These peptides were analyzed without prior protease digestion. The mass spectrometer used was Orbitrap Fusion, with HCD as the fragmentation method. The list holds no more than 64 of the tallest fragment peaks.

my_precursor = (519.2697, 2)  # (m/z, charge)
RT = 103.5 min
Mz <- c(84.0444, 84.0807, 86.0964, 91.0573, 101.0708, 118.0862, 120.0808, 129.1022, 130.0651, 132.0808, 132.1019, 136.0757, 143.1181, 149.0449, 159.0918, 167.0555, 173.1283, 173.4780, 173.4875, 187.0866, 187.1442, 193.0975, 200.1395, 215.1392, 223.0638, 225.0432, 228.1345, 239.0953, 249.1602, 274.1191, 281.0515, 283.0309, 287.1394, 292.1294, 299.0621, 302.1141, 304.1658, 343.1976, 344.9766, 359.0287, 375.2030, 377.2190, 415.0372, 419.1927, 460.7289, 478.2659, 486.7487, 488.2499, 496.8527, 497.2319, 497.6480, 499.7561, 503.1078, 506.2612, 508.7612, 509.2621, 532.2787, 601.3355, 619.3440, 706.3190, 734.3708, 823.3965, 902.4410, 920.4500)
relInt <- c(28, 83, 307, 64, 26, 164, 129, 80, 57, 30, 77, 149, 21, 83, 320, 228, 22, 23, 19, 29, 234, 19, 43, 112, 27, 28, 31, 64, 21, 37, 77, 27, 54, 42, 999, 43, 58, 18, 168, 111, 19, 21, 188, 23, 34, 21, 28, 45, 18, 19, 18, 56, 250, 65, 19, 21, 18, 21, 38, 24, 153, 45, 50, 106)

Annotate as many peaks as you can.
immonium L/I 86.0964
y1 118.0862
immonium Y 136.0757
immonium W 159.0918
a2 187.1442
b2 215.1392
int AGY 292.1294
y2 304.1658
b4 343.1976
y3 419.1927
a5 478.2659
b5-H2O 488.2499
b5 506.2612
y4 532.2787
b6-H2O 601.3355
b6 619.3440
b7 734.3708
y7 823.3965
b8-H2O 902.4410
b8 920.4500

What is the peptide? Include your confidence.
TLAGYIDWV
Certainty: 0.99

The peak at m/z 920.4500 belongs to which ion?
At m/z 920.4500 the ion is b8, which denotes the first 8 residues (TLAGYIDW), charge 1+.